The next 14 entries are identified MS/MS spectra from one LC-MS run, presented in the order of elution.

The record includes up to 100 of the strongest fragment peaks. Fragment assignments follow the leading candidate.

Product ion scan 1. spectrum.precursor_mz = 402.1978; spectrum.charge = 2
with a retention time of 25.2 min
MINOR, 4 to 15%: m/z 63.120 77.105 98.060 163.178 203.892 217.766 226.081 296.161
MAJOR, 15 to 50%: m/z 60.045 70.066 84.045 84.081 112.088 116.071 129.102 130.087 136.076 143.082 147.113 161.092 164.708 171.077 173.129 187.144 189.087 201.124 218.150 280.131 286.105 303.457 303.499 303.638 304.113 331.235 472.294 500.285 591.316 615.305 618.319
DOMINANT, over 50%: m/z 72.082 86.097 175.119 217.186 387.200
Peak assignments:
- y1 +R, 175.119
- y3 +PD, 387.200
- y4 +I, 500.285
- y5 +D, 615.305
- b2 +ST, 189.087
- b3 +D, 304.113
- b2-H2O, 171.077
- b3-H2O, 286.105
- a1, 60.045
- a2, 161.092
- imm P, 70.066
- imm L/I, 86.097
- imm R-NH3, 112.088
Top candidate: STDIPDR
Conf.: 0.90
Matched intensity: 42%
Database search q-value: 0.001
Protein match: Serine/threonine-protein kinase polo (polo, P52304)
Taxon: Drosophila melanogaster
Observed mass: 802.381 Da

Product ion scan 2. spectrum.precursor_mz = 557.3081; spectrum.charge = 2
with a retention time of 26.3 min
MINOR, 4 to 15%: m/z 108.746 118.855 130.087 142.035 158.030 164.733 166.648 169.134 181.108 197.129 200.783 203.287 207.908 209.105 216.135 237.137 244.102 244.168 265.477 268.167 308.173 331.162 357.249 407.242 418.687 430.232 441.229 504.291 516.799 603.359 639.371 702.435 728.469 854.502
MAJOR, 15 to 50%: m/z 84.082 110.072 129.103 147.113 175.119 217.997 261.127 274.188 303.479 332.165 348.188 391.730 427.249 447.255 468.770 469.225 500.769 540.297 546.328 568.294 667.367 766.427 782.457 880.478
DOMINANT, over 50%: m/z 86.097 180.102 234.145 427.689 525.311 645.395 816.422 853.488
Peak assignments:
- y1 +K, 147.113
- y2 +S, 234.145
- y3 +N, 348.188
- y4 +V, 447.255
- y5 +V, 546.328
- y6 +V, 645.395
- y7 +H, 782.457
- y7 2+, 391.730
- y8 +A, 853.488
- y8 2+, 427.249
- y9 2+ +M[Oxidation], 500.769
- b2 +IM[Oxidation], 261.127
- b3 +A, 332.165
- b4 +H, 469.225
- b5 +V, 568.294
- b6 +V, 667.367
- b7 +V, 766.427
- b8 +N, 880.478
- y1-H2O, 129.103
- y1-NH3, 130.087
- y2-H2O, 216.135
- y3-NH3, 331.162
- y4-NH3, 430.232
- y9-CH4SO 2+, 468.770
- b2-CH4SO, 197.129
- b3-CH4SO, 268.167
- b5-CH4SO, 504.291
- b6-CH4SO, 603.359
- b7-CH4SO, 702.435
- a4, 441.229
- a5, 540.297
- prec-CH4SO 2+, 525.311
- int. AH-CO, 181.108
- int. AH, 209.105
- int. HV, 237.137
- int. AHV, 308.173
- int. AHVV, 407.242
- imm K-NH3, 84.082
- imm L/I, 86.097
- imm H, 110.072
Top candidate: IM[Oxidation]AHVVVNSK
Conf.: 0.99
Matched intensity: 68%
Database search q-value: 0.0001
Protein match: SD13619p (blanks, Q8MRY4)
Taxon: Drosophila melanogaster
Observed mass: 1112.602 Da

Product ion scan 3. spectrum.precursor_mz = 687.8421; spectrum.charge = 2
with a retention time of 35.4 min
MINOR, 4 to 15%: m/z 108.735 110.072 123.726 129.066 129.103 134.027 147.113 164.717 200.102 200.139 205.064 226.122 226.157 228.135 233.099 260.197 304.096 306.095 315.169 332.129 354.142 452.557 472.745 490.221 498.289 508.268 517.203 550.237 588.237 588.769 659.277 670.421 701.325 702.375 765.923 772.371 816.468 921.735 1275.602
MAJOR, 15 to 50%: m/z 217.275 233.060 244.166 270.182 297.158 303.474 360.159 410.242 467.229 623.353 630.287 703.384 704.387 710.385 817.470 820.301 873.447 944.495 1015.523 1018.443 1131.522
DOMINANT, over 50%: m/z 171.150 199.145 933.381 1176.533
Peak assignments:
- y1 +K, 147.113
- y2 +P, 244.166
- y5 +HEL, 623.353
- y6 +S, 710.385
- y7 +Y, 873.447
- y8 +A, 944.495
- y8 2+, 472.745
- y9 +A, 1015.523
- y9 2+, 508.268
- y10 +C[+58.0055], 1176.533
- y10 2+, 588.769
- y11 +V, 1275.602
- b2 +VV, 199.145
- b3 +C[+58.0055], 360.159
- b9, 1018.443
- b10 +L, 1131.522
- y1-H2O, 129.103
- y2-H2O, 226.157
- a2, 171.150
- int. C[+58.0055]A-CO, 205.064
- int. C[+58.0055]A, 233.060
- int. C[+58.0055]AA, 304.096
- int. VC[+58.0055]A, 332.129
- int. SHE, 354.142
- int. SHEL, 467.229
- int. YSHE, 517.203
- imm H, 110.072
Top candidate: VVC[+58.0055]AAYSHELPK
Conf.: 0.90
Observed mass: 1373.670 Da

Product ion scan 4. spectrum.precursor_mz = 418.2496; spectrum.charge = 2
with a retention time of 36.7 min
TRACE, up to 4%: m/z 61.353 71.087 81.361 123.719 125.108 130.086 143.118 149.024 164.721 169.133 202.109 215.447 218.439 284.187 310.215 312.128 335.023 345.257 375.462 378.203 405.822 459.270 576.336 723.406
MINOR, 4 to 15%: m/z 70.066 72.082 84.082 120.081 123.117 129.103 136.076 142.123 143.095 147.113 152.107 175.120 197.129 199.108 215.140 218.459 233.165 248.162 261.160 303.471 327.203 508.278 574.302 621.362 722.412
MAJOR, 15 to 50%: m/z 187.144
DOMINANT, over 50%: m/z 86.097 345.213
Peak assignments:
- y1 +K, 147.113
- y2 +T, 248.162
- y3 +P, 345.213
- y4 +Y, 508.278
- y5 +L, 621.362
- y6 +T, 722.412
- b2 +LT, 215.140
- y1-H2O, 129.103
- y1-NH3, 130.086
- y3-H2O, 327.203
- b2-H2O, 197.129
- b3-H2O, 310.215
- a2, 187.144
- int. PT, 199.108
- int. TLY, 378.203
- imm P, 70.066
- imm K-NH3, 84.082
- imm L/I, 86.097
- imm Y, 136.076
Top candidate: LTLYPTK
Conf.: 0.99
Matched intensity: 66%
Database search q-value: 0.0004
Protein match: Adenosine deaminase (Adgf-A, Q9VVK5)
Taxon: Drosophila melanogaster
Observed mass: 834.485 Da

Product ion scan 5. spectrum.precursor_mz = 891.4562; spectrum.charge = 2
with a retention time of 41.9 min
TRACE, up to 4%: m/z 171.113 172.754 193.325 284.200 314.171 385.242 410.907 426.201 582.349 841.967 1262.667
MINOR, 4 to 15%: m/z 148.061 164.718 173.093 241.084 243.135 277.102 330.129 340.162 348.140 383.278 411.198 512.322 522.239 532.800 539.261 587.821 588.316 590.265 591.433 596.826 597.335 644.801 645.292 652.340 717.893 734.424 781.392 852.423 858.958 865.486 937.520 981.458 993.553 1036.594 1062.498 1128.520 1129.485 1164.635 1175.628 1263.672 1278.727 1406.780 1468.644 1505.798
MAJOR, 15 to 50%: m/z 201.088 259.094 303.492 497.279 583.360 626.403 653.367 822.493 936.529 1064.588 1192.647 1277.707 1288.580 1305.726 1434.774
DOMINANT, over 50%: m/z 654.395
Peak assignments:
- y1 +E, 148.061
- y2 +E, 277.102
- y3 +A, 348.140
- y5 +LE, 590.265
- y11, 1128.520
- b3 +RII, 383.278
- b4 +E, 512.322
- b5 +A, 583.360
- b6 +A, 654.395
- b8 +PA, 822.493
- b9 +N, 936.529
- b10 +G, 993.553
- b10 2+, 497.279
- b11 +A, 1064.588
- b11 2+, 532.800
- b12 +Q, 1192.647
- b12 2+, 596.826
- b13 +L, 1305.726
- b13 2+, 653.367
- b14 +E, 1434.774
- b14 2+, 717.893
- b15 +A, 1505.798
- y2-H2O, 259.094
- y3-H2O, 330.129
- b7-NH3, 734.424
- b12-NH3, 1175.628
- b12-H2O 2+, 587.821
- b12-NH3 2+, 588.316
- a6, 626.403
- a11, 1036.594
- a14, 1406.780
- int. EA-CO, 173.093
- int. EA, 201.088
- int. IE, 243.135
- int. IEA, 314.171
- int. PANG, 340.162
- int. PANGA, 411.198
- int. PANGAQ, 539.261
Top candidate: RIIEAAPANGAQLEAEE
Conf.: 0.99
Matched intensity: 73%
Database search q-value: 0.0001
Protein match: LD13611p (anon-EST:Posey113, Q9W4R9)
Taxon: Drosophila melanogaster
Observed mass: 1780.898 Da

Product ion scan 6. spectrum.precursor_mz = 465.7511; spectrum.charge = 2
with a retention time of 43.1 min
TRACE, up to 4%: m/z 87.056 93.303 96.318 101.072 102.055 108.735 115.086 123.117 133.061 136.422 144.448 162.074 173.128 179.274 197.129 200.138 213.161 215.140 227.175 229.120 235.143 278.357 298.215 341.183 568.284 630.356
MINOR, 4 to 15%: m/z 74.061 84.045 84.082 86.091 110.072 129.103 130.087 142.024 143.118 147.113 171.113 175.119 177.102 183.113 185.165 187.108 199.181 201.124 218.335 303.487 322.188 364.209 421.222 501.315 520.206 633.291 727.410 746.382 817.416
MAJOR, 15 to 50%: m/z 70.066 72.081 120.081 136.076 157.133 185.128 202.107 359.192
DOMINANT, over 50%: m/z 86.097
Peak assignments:
- y1 +K, 147.113
- y3 +PD, 359.192
- y4 +C[+58.0055], 520.206
- y5 +L, 633.291
- y6 +I, 746.382
- y7 +A, 817.416
- b2 +LA, 185.128
- b3 +I, 298.215
- y1-H2O, 129.103
- y1-NH3, 130.087
- y3-H2O, 341.183
- a2, 157.133
- int. IL-CO, 199.181
- int. IL, 227.175
- imm P, 70.066
- imm K-NH3, 84.082
- imm L/I, 86.097
Top candidate: LAILC[+58.0055]PDK
Conf.: 0.90
Protein match: Cullin-associated NEDD8-dissociated protein 1 (Cand1, Q9VKY2)
Taxon: Drosophila melanogaster
Observed mass: 929.488 Da

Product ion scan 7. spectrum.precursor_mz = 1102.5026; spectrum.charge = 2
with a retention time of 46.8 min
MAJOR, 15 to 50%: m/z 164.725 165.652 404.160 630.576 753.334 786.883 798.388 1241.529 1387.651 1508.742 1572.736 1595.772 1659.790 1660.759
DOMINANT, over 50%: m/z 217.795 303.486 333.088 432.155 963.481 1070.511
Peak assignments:
- y6, 753.334
- y8 +PL, 963.481
- y13, 1572.736
- y13 2+, 786.883
- y14 +S, 1659.790
- b3 +C[+58.0055]GN, 333.088
- b4 +V, 432.155
- b11, 1241.529
- y13-CH4SO, 1508.742
- y14-CH4SO, 1595.772
- a4, 404.160
- prec-CH4SO 2+, 1070.511
Top candidate: C[+58.0055]GNVISPM[+15.9949]HDIPLYANEEK
Conf.: 0.90
Observed mass: 2202.991 Da

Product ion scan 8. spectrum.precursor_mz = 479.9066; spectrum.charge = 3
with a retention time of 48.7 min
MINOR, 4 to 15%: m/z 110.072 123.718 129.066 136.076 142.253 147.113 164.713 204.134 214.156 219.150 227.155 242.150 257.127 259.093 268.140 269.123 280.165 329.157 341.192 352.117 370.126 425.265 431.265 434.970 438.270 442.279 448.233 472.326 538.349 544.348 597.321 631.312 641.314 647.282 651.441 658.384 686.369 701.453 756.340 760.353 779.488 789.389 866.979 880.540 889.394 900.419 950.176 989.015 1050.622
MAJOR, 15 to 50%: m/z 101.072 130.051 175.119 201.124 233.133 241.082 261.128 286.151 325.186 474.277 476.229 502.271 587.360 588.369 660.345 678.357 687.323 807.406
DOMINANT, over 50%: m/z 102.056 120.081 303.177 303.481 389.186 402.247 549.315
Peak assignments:
- y1 +R, 175.119
- y2 +Q, 303.177
- y3 +V, 402.247
- y4 +F, 549.315
- y5 +E, 678.357
- y6 +E, 807.406
- b2 +M[Oxidation]L, 261.128
- b3 +Q, 389.186
- b4 +I, 502.271
- b5 +E, 631.312
- b6 +E, 760.353
- b7 +E, 889.394
- y2-NH3, 286.151
- y5-H2O, 660.345
- y6-H2O, 789.389
- b3-CH4SO, 325.186
- b4-CH4SO, 438.270
- a2, 233.133
- a4, 474.277
- int. LQ-CO, 214.156
- int. EE-H2O, 241.082
- int. LQ, 242.150
- int. EE, 259.093
- imm Q, 101.072
- imm E, 102.056
- imm F, 120.081
Top candidate: M[Oxidation]LQIEEEFVQR
Conf.: 0.99
Matched intensity: 63%
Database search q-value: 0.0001
Protein match: T-complex protein 1 subunit gamma (CCT3, P48605)
Taxon: Drosophila melanogaster
Observed mass: 1436.698 Da

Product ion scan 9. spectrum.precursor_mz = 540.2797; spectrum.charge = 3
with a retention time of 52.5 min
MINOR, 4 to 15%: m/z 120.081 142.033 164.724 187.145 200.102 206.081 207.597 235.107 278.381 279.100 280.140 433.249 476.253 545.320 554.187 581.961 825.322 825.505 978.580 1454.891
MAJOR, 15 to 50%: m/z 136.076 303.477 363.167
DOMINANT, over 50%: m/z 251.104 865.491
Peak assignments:
- y7, 865.491
- y7 2+, 433.249
- y8 +L, 978.580
- b2 +DY, 279.100
- a2, 251.104
- int. AQ, 200.102
- int. YA, 235.107
- int. YAQ, 363.167
- int. YAQL, 476.253
- imm Y, 136.076
Top candidate: DYYAQLPTHLLER
Conf.: 0.90
Matched intensity: 63%
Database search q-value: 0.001
Protein match: GH11113p (Galk, Q95U34)
Taxon: Drosophila melanogaster
Observed mass: 1617.817 Da

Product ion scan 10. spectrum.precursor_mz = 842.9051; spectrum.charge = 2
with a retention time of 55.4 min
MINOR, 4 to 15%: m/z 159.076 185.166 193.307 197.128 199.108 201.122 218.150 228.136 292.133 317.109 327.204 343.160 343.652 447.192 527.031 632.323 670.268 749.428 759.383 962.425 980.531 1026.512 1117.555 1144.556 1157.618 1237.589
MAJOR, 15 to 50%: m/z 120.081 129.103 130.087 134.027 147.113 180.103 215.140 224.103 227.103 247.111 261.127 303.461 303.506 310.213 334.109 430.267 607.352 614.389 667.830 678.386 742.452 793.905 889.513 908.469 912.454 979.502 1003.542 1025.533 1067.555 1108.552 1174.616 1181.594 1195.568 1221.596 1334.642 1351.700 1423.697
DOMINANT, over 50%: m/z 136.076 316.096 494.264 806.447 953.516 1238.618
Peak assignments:
- y1 +K, 147.113
- y4 +SM[+15.9949]L, 494.264
- y5 +I, 607.352
- y6 +A, 678.386
- y7 +A, 749.428
- y8 +G, 806.447
- y9 +F, 953.516
- y10 +N, 1067.555
- y11 +N, 1181.594
- y12 +G, 1238.618
- y13 +I, 1351.700
- b3 +ATC[+58.0055], 334.109
- b4 +I, 447.192
- y1-H2O, 129.103
- y1-NH3, 130.087
- y4-CH4SO, 430.267
- y6-CH4SO, 614.389
- y8-CH4SO, 742.452
- y9-CH4SO, 889.513
- y12-CH4SO, 1174.616
- y12-NH3, 1221.596
- y13-NH3 2+, 667.830
- b3-H2O, 316.096
- int. IS, 201.122
- int. M[+15.9949]L, 261.127
- imm F, 120.081
Top candidate: ATC[+58.0055]IGNNFGAAISM[+15.9949]LK
Conf.: 0.90
Protein match: Proteasome subunit alpha type-4 (Prosalpha3, P18053)
Taxon: Drosophila melanogaster
Observed mass: 1683.796 Da
Further peaks fit a co-eluting peptide: DAYPEEAYIADLDAK (2+), giving y2 218.150, y6 632.323, y8 908.469, y10 1108.552, y11 1237.589, y12 1334.642

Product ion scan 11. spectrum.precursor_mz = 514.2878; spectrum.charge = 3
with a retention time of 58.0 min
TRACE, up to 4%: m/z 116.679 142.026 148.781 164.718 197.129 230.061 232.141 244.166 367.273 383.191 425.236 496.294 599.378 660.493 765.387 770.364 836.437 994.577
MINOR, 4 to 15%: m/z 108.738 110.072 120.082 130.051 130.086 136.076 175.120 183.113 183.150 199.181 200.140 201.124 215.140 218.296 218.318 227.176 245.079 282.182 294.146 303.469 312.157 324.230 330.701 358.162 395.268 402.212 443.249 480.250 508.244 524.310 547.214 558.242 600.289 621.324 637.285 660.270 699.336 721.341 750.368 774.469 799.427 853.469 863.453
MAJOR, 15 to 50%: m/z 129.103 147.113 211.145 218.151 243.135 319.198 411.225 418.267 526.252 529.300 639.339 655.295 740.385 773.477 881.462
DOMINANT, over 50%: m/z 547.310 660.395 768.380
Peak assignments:
- y1 +K, 147.113
- y2 +A, 218.151
- y3 +T, 319.198
- y4 +V, 418.267
- y5 +E, 547.310
- y6 +L, 660.395
- y6 2+, 330.701
- y7 +L, 773.477
- b2 +LP, 211.145
- b3 +L, 324.230
- b4 +A, 395.268
- b5 +E, 524.310
- b6 +D, 639.339
- b7 +E, 768.380
- b8 +L, 881.462
- y1-H2O, 129.103
- y1-NH3, 130.086
- y2-H2O, 200.140
- y2-NH3, 201.124
- y5-H2O, 529.300
- y8-NH3 2+, 443.249
- b6-H2O, 621.324
- b7-H2O, 750.368
- b8-H2O, 863.453
- a2, 183.150
- a4, 367.273
- a7, 740.385
- a8, 853.469
- int. LL-CO, 199.181
- int. EL-CO, 215.140
- int. LL, 227.176
- int. EL, 243.135
- int. ED, 245.079
- int. PLA, 282.182
- int. DEL, 358.162
- int. PLAE, 411.225
- int. PLAED, 526.252
- int. PLAEDE, 655.295
Top candidate: LPLAEDELLEVTAK
Conf.: 0.98
Matched intensity: 80%
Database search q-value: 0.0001
Observed mass: 1539.842 Da

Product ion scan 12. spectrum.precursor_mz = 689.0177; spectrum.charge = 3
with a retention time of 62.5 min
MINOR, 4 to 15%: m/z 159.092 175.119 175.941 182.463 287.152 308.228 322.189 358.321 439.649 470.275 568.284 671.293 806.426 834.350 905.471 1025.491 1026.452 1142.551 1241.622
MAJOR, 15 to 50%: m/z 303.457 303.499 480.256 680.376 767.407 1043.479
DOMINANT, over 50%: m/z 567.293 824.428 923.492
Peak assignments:
- y1 +R, 175.119
- y4 +GFT, 480.256
- y5 +S, 567.293
- y6 +L, 680.376
- y7 +S, 767.407
- y8 +G, 824.428
- y9 +V, 923.492
- b4, 470.275
- b10, 1043.479
- b11 +V, 1142.551
- b12 +V, 1241.622
- y8-H2O, 806.426
- b10-NH3, 1026.452
- imm W, 159.092
Top candidate: LGLWGTGDNEVVGSLSGFTR
Conf.: 0.90
Matched intensity: 72%
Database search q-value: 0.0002
Observed mass: 2064.031 Da

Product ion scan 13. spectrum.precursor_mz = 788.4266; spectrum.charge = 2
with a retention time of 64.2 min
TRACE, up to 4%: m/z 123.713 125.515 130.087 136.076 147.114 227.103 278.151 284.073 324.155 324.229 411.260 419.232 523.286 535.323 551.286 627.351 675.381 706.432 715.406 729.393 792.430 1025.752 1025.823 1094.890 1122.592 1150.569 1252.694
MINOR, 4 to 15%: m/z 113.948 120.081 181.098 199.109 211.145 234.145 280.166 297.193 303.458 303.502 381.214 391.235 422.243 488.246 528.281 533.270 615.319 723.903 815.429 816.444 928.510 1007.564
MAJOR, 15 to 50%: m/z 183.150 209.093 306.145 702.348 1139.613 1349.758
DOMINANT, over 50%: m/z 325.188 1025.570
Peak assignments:
- y1 +K, 147.114
- y2 +S, 234.145
- y3 +F, 381.214
- y4 +F, 528.281
- y5 +S, 615.319
- y6 +S, 702.348
- y7 +L, 815.429
- y8 +L, 928.510
- y9 +P, 1025.570
- y10 +N, 1139.613
- y11 +L, 1252.694
- y12 +P, 1349.758
- y12 2+, 675.381
- y13 2+ +P, 723.903
- b2 +EP, 227.103
- b3 +P, 324.155
- b5 +LN, 551.286
- y1-NH3, 130.087
- y9-H2O, 1007.564
- y10-NH3, 1122.592
- b2-H2O, 209.093
- b3-H2O, 306.145
- b4-H2O, 419.232
- b5-H2O, 533.270
- a2, 199.109
- a5, 523.286
- int. PL-CO, 183.150
- int. PL, 211.145
- int. PLL, 324.229
- int. PLN, 325.188
- int. PLLS, 411.260
- int. PPLN, 422.243
- int. PLNPL, 535.323
- imm F, 120.081
Top candidate: EPPLNPLLSSFFSK
Conf.: 0.99
Matched intensity: 80%
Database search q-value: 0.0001
Protein match: Fiery mountain, isoform D (fmt, M9PEH8)
Taxon: Drosophila melanogaster
Observed mass: 1574.839 Da

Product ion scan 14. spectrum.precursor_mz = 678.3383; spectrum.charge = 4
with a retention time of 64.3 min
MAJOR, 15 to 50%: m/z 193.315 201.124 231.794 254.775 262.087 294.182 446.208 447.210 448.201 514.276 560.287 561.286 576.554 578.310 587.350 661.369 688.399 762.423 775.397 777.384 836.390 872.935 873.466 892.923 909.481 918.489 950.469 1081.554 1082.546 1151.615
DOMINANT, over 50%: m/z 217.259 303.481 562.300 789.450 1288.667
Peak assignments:
- y2 +FK, 294.182
- y5 +GPN, 562.300
- y6 +V, 661.369
- y7 +T, 762.423
- y8 +F, 909.481
- y10 +EI, 1151.615
- y11 +H, 1288.667
- y15 2+, 872.935
- b5, 578.310
- b4-H2O, 447.210
- b4-NH3, 448.201
- b5-H2O, 560.287
- b5-NH3, 561.286
- b14-NH3 2+, 836.390
- b15-NH3 2+, 892.923
- int. TV, 201.124
Top candidate: QAHQIQC[+58.0055]VEDLVHEIFTVGPNFK
Conf.: 0.90
Protein match: Large ribosomal subunit protein uL30 (RpL7, P32100)
Taxon: Drosophila melanogaster
Observed mass: 2709.324 Da

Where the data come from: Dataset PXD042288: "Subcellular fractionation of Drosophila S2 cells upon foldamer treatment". Species: Drosophila melanogaster. The digest was prepared with trypsin. Instrument: Q Exactive HF, HCD.